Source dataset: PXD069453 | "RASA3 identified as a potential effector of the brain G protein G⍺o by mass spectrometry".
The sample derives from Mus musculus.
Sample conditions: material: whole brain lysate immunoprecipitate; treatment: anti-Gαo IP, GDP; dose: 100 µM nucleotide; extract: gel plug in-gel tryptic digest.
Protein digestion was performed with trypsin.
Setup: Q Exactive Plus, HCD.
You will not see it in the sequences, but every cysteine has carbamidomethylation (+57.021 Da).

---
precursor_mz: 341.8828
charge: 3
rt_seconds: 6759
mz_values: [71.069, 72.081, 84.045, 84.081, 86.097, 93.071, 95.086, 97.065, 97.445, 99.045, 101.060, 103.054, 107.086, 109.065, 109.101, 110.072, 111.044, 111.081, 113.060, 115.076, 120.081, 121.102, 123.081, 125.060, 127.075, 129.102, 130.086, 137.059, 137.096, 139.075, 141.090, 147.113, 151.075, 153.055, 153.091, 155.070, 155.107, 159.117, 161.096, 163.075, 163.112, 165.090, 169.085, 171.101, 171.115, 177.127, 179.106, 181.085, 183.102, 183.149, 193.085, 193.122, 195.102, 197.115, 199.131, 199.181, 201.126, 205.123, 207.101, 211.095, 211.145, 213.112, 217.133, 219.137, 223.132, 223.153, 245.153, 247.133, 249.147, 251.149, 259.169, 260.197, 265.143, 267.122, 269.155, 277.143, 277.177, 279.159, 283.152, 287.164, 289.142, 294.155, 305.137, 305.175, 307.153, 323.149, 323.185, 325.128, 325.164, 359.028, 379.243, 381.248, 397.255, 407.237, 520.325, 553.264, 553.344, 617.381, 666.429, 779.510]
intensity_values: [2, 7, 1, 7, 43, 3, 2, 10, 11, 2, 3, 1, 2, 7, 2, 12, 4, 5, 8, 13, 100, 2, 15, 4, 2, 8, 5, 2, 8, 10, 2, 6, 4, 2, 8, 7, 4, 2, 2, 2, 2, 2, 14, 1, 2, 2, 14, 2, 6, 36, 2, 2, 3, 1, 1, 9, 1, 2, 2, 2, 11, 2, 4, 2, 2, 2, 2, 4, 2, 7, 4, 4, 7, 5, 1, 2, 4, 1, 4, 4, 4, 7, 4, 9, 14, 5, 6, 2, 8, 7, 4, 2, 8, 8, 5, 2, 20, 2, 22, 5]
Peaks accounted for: 72.081 is immonium V | 84.081 is immonium K-NH3 | 86.097 is immonium L/I | 110.072 is immonium H | 120.081 is immonium F | 129.102 is y1-H2O+ | 130.086 is y1-NH3+ | 147.113 is y1+ | 199.131 is y3++ | 217.133 is a2+ | 260.197 is y2+ | 277.177 is y5++ | 294.155 is internal GVH | 379.243 is y3-H2O+ | 381.248 is internal PILG | 397.255 is y3+ | 407.237 is internal LGVH | 553.344 is y5+ | 666.429 is y6+ | 779.510 is y7+
ID: FPILGVHLK
ID confidence: very strong, 99%
PTMs: none
Mass error: -1.1 ppm
Explained intensity: 42%
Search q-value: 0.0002
From protein: RAS guanyl-releasing protein 2 (Rasgrp2, Q9QUG9)
Organism: Mus musculus
Precursor neutral mass: 1022.627 Da
Residues the ladder does not order: F1-P2, G5-V6